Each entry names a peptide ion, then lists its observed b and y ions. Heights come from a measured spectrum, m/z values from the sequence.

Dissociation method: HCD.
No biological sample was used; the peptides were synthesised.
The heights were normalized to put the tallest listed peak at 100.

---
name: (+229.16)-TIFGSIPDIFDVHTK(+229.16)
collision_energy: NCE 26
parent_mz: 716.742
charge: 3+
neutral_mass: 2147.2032
ms2:
  - [848.508, 100, "b6+"]
  - [477.323, 69, "y2+"]
  - [614.382, 69, "y3+"]
  - [544.819, 54, "y7++"]
  - [650.859, 54, "y9++"]
  - [307.695, 46, "y3++"]
  - [357.229, 46, "y4++"]
  - [836.451, 38, "b13++"]
  - [1060.588, 38, "b8+"]
  - [376.276, 31, "y1+"]
  - [1435.767, 31, "b11+"]
  - [488.277, 23, "y6++"]
  - [735.424, 23, "b5+"]
  - [828.478, 23, "y5+"]
  - [886.975, 23, "b14++"]
  - [1534.835, 23, "b12+"]
  - [414.742, 15, "y5++"]
  - [713.451, 15, "y4+"]
  - [975.546, 15, "y6+"]
  - [1173.672, 15, "b9+"]
  - [1300.710, 15, "y9+"]
  - [444.302, 8, "b2+"]

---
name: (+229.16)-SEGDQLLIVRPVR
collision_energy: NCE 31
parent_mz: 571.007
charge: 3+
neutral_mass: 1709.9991
ms2:
  - [547.364, 100, "y9++"]
  - [618.293, 66, "b4+"]
  - [746.352, 51, "b5+"]
  - [768.951, 43, "b12++"]
  - [175.119, 39, "y1+"]
  - [859.436, 34, "b6+"]
  - [371.240, 15, "y3+"]
  - [633.388, 15, "y11++"]
  - [972.520, 15, "b7+"]
  - [670.890, 12, "b10++"]
  - [697.909, 9, "y12++"]
  - [446.245, 8, "b2+"]
  - [739.494, 7, "y6+"]
  - [626.410, 6, "y5+"]
  - [426.793, 5, "y7++"]
  - [317.202, 4, "b1+"]
  - [370.250, 4, "y6++"]
  - [483.335, 4, "y8++"]
  - [503.266, 4, "b3+"]
  - [852.578, 4, "y7+"]
  - [313.708, 3, "y5++"]
  - [1085.604, 3, "b8+"]
  - [527.341, 2, "y4+"]
  - [604.877, 2, "y10++"]
  - [719.417, 2, "b11++"]
  - [264.174, 1, "y4++"]
  - [1184.672, 1, "b9+"]

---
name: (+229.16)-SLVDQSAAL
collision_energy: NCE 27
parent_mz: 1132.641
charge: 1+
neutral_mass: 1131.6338
ms2:
  - [644.382, 100, "b4+"]
  - [1001.547, 77, "b8+"]
  - [930.509, 62, "b7+"]
  - [859.472, 45, "b6+"]
  - [529.355, 42, "b3+"]
  - [772.440, 41, "b5+"]
  - [430.286, 21, "b2+"]
  - [317.202, 7, "b1+"]
  - [816.446, 1, "y8+"]

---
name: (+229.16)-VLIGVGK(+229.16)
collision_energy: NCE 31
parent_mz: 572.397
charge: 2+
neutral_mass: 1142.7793
ms2:
  - [589.387, 100, "y4+"]
  - [815.555, 83, "y6+"]
  - [329.239, 75, "b1+"]
  - [442.323, 69, "b2+"]
  - [555.407, 64, "b3+"]
  - [702.471, 55, "y5+"]
  - [433.297, 36, "y2+"]
  - [612.428, 19, "b4+"]
  - [711.497, 19, "b5+"]
  - [532.366, 15, "y3+"]
  - [376.276, 8, "y1+"]
  - [768.518, 6, "b6+"]

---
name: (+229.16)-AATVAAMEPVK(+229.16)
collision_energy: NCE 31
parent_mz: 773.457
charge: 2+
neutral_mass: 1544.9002
ms2:
  - [572.397, 100, "y3+"]
  - [974.518, 74, "b8+"]
  - [376.276, 64, "y1+"]
  - [714.435, 43, "b6+"]
  - [643.398, 38, "b5+"]
  - [473.292, 32, "b3+"]
  - [372.244, 25, "b2+"]
  - [845.475, 24, "b7+"]
  - [301.207, 22, "b1+"]
  - [832.480, 22, "y5+"]
  - [701.440, 21, "y4+"]
  - [903.517, 21, "y6+"]
  - [1073.623, 10, "y8+"]
  - [1174.670, 9, "y9+"]
  - [1245.707, 9, "y10+"]
  - [475.344, 5, "y2+"]
  - [1170.639, 4, "b10+"]

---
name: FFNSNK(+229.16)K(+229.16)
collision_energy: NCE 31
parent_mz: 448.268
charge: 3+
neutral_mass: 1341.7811
ms2:
  - [524.829, 100, "y5++"]
  - [467.808, 29, "y4++"]
  - [598.364, 23, "y6++"]
  - [424.292, 11, "y3++"]
  - [376.276, 8, "y1+"]
  - [295.144, 5, "b2+"]
  - [367.270, 5, "y2++"]

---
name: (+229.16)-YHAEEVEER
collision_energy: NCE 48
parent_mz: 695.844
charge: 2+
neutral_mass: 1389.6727
ms2:
  - [175.119, 100, "y1+"]
  - [304.162, 78, "y2+"]
  - [393.234, 65, "b1+"]
  - [530.292, 60, "b2+"]
  - [365.690, 37, "b4++"]
  - [730.372, 25, "b4+"]
  - [601.330, 23, "b3+"]
  - [430.211, 21, "b5++"]
  - [532.273, 19, "y4+"]
  - [859.415, 16, "b5+"]
  - [861.395, 15, "y7+"]
  - [661.315, 13, "y5+"]
  - [433.204, 9, "y3+"]
  - [790.358, 6, "y6+"]
  - [998.454, 6, "y8+"]
  - [958.483, 2, "b6+"]

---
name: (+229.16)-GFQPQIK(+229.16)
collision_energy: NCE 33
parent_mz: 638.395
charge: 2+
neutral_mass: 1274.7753
ms2:
  - [714.471, 100, "y4+"]
  - [562.319, 99, "b3+"]
  - [376.276, 46, "y1+"]
  - [434.260, 34, "b2+"]
  - [287.192, 16, "b1+"]
  - [489.360, 16, "y2+"]
  - [787.430, 15, "b5+"]
  - [900.514, 12, "b6+"]
  - [842.530, 7, "y5+"]
  - [617.418, 5, "y3+"]
  - [357.739, 4, "y4++"]
  - [989.598, 3, "y6+"]

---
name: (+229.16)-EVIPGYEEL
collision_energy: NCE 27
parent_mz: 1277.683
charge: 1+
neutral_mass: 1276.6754
ms2:
  - [571.365, 100, "b3+"]
  - [707.325, 39, "y6+"]
  - [458.281, 26, "b2+"]
  - [1017.545, 13, "b7+"]
  - [1146.588, 10, "b8+"]
  - [888.503, 8, "b6+"]
  - [359.213, 6, "b1+"]
  - [820.409, 6, "y7+"]
  - [725.440, 5, "b5+"]
  - [668.418, 2, "b4+"]

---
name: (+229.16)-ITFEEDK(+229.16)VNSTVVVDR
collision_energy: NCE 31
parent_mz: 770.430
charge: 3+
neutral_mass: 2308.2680
ms2:
  - [673.404, 100, "y10++"]
  - [175.119, 97, "y1+"]
  - [1068.085, 85, "b15++"]
  - [964.482, 55, "b6+"]
  - [984.018, 52, "y15++"]
  - [343.254, 33, "b1+"]
  - [961.038, 27, "b13++"]
  - [911.504, 24, "b12++"]
  - [661.374, 21, "b7++"]
  - [710.908, 21, "b8++"]
  - [795.438, 18, "y12++"]
  - [861.969, 18, "b11++"]
  - [720.413, 15, "b4+"]
  - [730.917, 15, "y11++"]
  - [889.474, 15, "y8+"]
  - [444.302, 12, "b2+"]
  - [767.930, 12, "b9++"]
  - [933.494, 12, "y14++"]
  - [775.431, 9, "y7+"]
  - [811.445, 9, "b10++"]
  - [849.456, 9, "b5+"]
  - [859.960, 9, "y13++"]
  - [988.542, 9, "y9+"]
  - [1010.572, 9, "b14++"]
  - [290.146, 6, "y2+"]
  - [591.370, 6, "b3+"]
  - [389.214, 3, "y3+"]
  - [488.283, 3, "y4+"]
  - [587.351, 3, "y5+"]
  - [688.399, 3, "y6+"]

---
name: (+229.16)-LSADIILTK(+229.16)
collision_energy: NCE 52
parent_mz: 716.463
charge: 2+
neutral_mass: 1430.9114
ms2:
  - [616.350, 100, "b4+"]
  - [343.254, 37, "b1+"]
  - [430.286, 23, "b2+"]
  - [376.276, 18, "y1+"]
  - [477.323, 11, "y2+"]
  - [729.434, 9, "b5+"]
  - [501.323, 8, "b3+"]
  - [590.407, 5, "y3+"]
  - [703.492, 2, "y4+"]
  - [842.518, 2, "b6+"]

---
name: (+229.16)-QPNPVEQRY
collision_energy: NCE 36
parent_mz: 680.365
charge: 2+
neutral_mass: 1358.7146
ms2:
  - [1002.500, 100, "y8+"]
  - [358.229, 70, "b1+"]
  - [466.241, 28, "y3+"]
  - [569.324, 28, "b3+"]
  - [894.488, 19, "b6+"]
  - [791.405, 17, "y6+"]
  - [765.446, 12, "b5+"]
  - [589.828, 8, "b8++"]
  - [595.283, 4, "y4+"]
  - [905.448, 4, "y7+"]
  - [1022.547, 4, "b7+"]
  - [338.182, 3, "y2+"]
  - [666.377, 3, "b4+"]
  - [182.081, 2, "y1+"]
  - [455.282, 2, "b2+"]
  - [396.206, 1, "y6++"]
  - [694.352, 1, "y5+"]